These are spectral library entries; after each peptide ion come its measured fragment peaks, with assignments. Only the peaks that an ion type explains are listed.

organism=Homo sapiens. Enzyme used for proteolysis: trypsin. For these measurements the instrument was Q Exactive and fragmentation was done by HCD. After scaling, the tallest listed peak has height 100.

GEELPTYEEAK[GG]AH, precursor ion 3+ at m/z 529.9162
(102.056, 33) "imm E"
(110.072, 19) "imm H"
(136.076, 53) "imm Y"
(156.077, 38) "y1+"
(159.077, 82) "a2+"
(171.113, 41) "int PT-CO"
(181.098, 15) "int PT-H2O"
(187.072, 100) "b2+"
(199.108, 28) "int PT"
(215.140, 20) "int EL-CO"
(227.114, 21) "y2+"
(237.124, 12) "int TY-CO"
(243.134, 8) "int EL"
(259.093, 5) "int EE"
(265.119, 7) "int TY"
(293.113, 7) "int YE"
(298.105, 6) "b3-H2O+"
(314.183, 7) "int AK[GG]"
(316.115, 34) "b3+"
(344.161, 9) "int PTY-H2O"
(362.173, 7) "int PTY"
(385.221, 6) "int AK[GG]A"
(469.253, 12) "y3+"
(491.215, 6) "int PTYE"
(540.290, 16) "y4+"
(571.270, 5) "y9-H2O++"
(580.275, 26) "y9++"
(651.322, 5) "y5-H2O+"
(669.330, 13) "y5+"
(780.366, 6) "y6-H2O+"
(798.376, 13) "y6+"
(961.440, 17) "y7+"
(1062.487, 8) "y8+"
Assignment confidence: 0.99

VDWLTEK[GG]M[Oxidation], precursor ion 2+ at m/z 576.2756
(102.056, 5) "imm E"
(159.092, 100) "imm W"
(166.054, 17) "y1+"
(187.108, 16) "a2+"
(215.103, 18) "b2+"
(344.194, 9) "y2-CH4SO+"
(383.172, 5) "b3-H2O+"
(390.182, 3) "y2-H2O+"
(401.183, 17) "b3+"
(408.192, 46) "y2+"
(473.237, 22) "y3-CH4SO+"
(519.225, 11) "y3-H2O+"
(537.237, 4) "y3+"
(574.284, 3) "y4-CH4SO+"
(586.322, 5) "int LTEK[GG]"
(638.283, 22) "y4+"
(751.367, 9) "y5+"
(937.449, 4) "y6+"
Assignment confidence: 0.99